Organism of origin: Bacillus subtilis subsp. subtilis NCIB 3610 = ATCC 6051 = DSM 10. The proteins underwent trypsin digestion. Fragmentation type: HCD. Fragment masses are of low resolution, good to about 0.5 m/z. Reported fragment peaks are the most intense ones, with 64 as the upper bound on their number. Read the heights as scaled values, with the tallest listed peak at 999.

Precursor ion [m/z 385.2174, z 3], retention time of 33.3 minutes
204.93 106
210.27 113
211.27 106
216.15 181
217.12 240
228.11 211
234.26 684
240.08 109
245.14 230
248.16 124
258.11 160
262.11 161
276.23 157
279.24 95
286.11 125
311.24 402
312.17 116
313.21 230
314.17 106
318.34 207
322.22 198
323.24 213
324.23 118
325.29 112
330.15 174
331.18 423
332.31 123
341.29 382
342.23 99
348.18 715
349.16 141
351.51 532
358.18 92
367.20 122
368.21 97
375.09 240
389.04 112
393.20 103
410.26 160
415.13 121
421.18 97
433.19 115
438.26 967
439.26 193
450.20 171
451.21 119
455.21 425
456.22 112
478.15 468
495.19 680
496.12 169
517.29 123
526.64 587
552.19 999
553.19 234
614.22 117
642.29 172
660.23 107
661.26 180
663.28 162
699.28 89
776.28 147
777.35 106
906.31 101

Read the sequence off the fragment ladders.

The precursor is at m/z 385.2174, its charge is 3+, and its neutral mass is 1152.630 Da.

Series: y; read from: C-terminus; start: water plus a proton (19.018):
y2 234.26: +215.24 = tentatively K/Q + S, or N + T, order unknown
y3 348.18: +113.92 = N
y4 495.19: +147.01 = F
y5 552.19: +57.00 = G
y6 699.28: +147.09 = F
From: last y ion; to: whole peptide (MH+); difference: 454.36 = an unassigned stretch

b ladder, read from the N-terminal end, beginning with a proton (1.007):
b2 228.11: +227.10 = tentatively A + R, or K/Q + V, or L/I + N, order unknown
b3 341.29: +113.18 = L/I
b4 455.21: +113.92 = N

Sequence with mass gaps: <227.10>LNFGFN<215.24>. I and L are not distinguished.

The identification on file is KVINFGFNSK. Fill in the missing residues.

The gap of 227.10 is KV, calculated 227.163.
The gap of 215.24 is SK, calculated 215.127.
Total: 1152.629 Da calculated, 1152.630 Da from the precursor.

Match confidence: almost certain
Matched peaks: 552.19 (y5); 438.26 (b4-NH3); 348.18 (y3); 234.26 (y2); 495.19 (y4); 478.15 (y4-NH3); 455.21 (b4); 341.29 (b3); 553.19 (y5 isotope); 313.21 (a3); 323.24 (b3-H2O); 228.11 (b2); 439.26 (b4-NH3 isotope); 330.15 (b6++ or y3-H2O); 496.12 (y4 isotope); 456.22 (b4 isotope); 699.28 (y6)